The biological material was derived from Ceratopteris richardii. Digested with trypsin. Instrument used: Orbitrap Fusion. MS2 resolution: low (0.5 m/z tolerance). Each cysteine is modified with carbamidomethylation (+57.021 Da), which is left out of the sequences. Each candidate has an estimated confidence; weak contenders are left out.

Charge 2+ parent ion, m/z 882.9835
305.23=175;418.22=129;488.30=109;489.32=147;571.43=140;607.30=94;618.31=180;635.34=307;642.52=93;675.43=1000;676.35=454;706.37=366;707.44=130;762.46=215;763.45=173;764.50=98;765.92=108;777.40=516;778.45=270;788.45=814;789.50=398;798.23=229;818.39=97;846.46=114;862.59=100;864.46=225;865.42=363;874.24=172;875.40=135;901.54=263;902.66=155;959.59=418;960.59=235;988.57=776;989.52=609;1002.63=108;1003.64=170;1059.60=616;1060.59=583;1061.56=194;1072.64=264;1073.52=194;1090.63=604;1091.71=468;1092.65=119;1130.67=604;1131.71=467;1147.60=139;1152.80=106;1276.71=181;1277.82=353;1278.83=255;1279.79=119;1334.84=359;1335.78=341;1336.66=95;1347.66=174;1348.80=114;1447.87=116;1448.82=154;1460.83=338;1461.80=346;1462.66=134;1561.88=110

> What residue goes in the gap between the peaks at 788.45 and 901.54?
A gap of 113.09 fits leucine or isoleucine (L/I), residue mass 113.08.

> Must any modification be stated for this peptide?
Yes, the peptide carries oxidation on M3.

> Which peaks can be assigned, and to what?
ion	m/z
y3 +TGK	305.23
y4 +I	418.22
y5 +A	489.32
y6 +E	618.31
y7 +G	675.43
y8 +L	788.45
y9 +I	901.54
y10 +S	988.57
y11 +A	1059.60
y12 +A	1130.67
y13 +F	1277.82
y14 +G	1334.84
y15 +L	1447.87
y16 2+ +M(+15.99)	798.23
b5	488.30
b6 +F	635.34
b7 +A	706.37
b8 +A	777.40
b9 +S	864.46
b11 +IL	1090.63
b12 +G	1147.60
b13 +E	1276.71
b14 +A	1347.66
b15 +I	1460.83
b16 +T	1561.88
b9-H2O	846.46
b11-H2O	1072.64
a6	607.30
parent-H2O 2+	874.24
y7 isotope	676.35
b7 isotope	707.44
b8 isotope	778.45
y8 isotope	789.50
y9 isotope	902.66
y10 isotope	989.52
b11-H2O isotope	1073.52
b11 isotope	1091.71
y12 isotope	1131.71
y13 isotope	1278.83
y14 isotope	1335.78
b14 isotope	1348.80
b15 isotope	1461.80

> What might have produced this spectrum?
1) VAM(+15.99)LGFAASILGEAITGK - very high, 99%

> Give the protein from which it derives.
Photosystem II 22 kDa protein, chloroplastic (KP509_36G021200, A0A8T2QA93), residues 99 to 116.

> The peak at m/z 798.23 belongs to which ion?
m/z 798.23 is labelled y16 2+, which refers to the last 16 residues (MLGFAASILGEAITGK), charge 2+.